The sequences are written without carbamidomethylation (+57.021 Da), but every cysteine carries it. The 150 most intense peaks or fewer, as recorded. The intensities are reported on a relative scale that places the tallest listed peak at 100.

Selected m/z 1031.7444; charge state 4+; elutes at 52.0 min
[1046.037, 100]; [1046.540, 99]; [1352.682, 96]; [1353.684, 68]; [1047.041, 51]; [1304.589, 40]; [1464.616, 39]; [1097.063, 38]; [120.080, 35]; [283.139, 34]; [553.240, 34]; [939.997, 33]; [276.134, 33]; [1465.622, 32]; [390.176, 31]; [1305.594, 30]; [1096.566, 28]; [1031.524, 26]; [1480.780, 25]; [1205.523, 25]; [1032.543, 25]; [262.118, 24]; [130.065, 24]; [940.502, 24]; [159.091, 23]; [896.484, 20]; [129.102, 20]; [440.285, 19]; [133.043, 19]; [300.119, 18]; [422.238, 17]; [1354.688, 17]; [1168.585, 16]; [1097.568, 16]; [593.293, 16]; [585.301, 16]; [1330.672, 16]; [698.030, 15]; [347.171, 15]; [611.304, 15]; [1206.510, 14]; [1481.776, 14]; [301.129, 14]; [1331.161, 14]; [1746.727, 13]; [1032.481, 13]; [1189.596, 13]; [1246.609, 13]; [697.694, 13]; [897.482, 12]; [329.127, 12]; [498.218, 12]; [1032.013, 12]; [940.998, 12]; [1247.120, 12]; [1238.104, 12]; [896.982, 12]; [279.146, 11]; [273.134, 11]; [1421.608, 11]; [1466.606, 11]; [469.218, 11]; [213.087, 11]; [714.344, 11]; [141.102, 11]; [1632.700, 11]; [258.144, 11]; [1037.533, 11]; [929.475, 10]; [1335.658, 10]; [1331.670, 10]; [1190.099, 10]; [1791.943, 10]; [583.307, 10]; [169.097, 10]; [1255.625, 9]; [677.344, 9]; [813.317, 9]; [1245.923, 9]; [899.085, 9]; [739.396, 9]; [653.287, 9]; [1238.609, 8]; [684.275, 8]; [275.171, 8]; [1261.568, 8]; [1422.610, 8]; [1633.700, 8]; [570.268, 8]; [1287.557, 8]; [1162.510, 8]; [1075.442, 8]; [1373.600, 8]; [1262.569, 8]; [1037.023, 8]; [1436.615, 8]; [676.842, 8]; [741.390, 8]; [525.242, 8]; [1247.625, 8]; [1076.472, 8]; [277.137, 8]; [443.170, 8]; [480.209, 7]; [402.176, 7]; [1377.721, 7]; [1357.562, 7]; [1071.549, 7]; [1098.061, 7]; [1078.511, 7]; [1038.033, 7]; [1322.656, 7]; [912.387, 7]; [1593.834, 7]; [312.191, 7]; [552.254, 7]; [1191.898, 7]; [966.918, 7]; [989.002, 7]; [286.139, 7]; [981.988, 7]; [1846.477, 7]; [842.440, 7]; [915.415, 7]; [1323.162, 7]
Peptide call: [Carbamyl]-AFQYVETHGEVCPANWTPDSPTIKPSPAASKEYFQK
Chance of being right: 99%
Mods: carbamylation on the N-terminus | Calculated monoisotopic mass: 4122.9422 Da | Explained intensity: 81% | Species: Homo sapiens
Assignments:
y2 275.171
y3 422.238
y4 585.301
y5 714.344
y6 842.440
y7 929.475
y9 1071.549
y10 1168.585
y11 1255.625
y12 1352.682
y12++ 676.842
y13 1480.780
y14 1593.834
y16 1791.943
y16++ 896.484
y17++ 939.997
y19++ 1046.037
y19+++ 697.694
y20++ 1096.566
y21++ 1189.596
y22++ 1246.609
y24++ 1330.672
b2 262.118
b3 390.176
b4 553.240
b9 1076.472
b10 1205.523
b11 1304.589
b12 1464.616
b14 1632.700
b15 1746.727
b16++ 966.918
y1-H2O 129.102
y2-NH3 258.144
y12-NH3 1335.658
y18-NH3++ 989.002
y19-H2O++ 1037.023
y22-NH3++ 1238.104
b11-NH3 1287.557
b21-H2O++ 1206.510
a4 525.242
a12 1436.615
internal PA-CO 141.102
internal PA 169.097
internal PD 213.087
internal NW-CO 273.134
internal FQ 276.134
internal PAN 283.139
internal GEV 286.139
internal PDS 300.119
internal NW 301.129
internal PTI 312.191
internal CPA 329.127
internal NWT 402.176
internal PTIK 440.285
internal CPAN 443.170
internal PANW 469.218
internal PDSPT 498.218
internal PANWT 570.268
internal PDSPTI 611.304
imm(F) 120.080
imm(C(cam)) 133.043
imm(W) 159.091
internal FQ isotope 277.137
y12++ isotope 677.344
y19+++ isotope 698.030
y16++ isotope 896.982
y16++ 2nd isotope 897.482
y17++ isotope 940.502
y17++ 2nd isotope 940.998
y19-H2O++ isotope 1037.533
y19-H2O++ 2nd isotope 1038.033
y19++ isotope 1046.540
y19++ 2nd isotope 1047.041
y20++ isotope 1097.063
y20++ 2nd isotope 1097.568
y20++ 3rd isotope 1098.061
y21++ isotope 1190.099
y22-NH3++ isotope 1238.609
y22++ isotope 1247.120
y22++ 2nd isotope 1247.625
b11 isotope 1305.594
y12 isotope 1353.684
y12 2nd isotope 1354.688
b12 isotope 1465.622
y13 isotope 1481.776
b14 isotope 1633.700

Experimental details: Sample organism: Homo sapiens. Recorded for this sample: clinical group: histologically normal; time: fetal; material: testis; extract: basic reversed-phase peptide fractionation; method: basic reversed-phase fractionation, LTQ Orbitrap Elite; fraction: 09. The proteins underwent trypsin digestion. The method of fragmentation was HCD.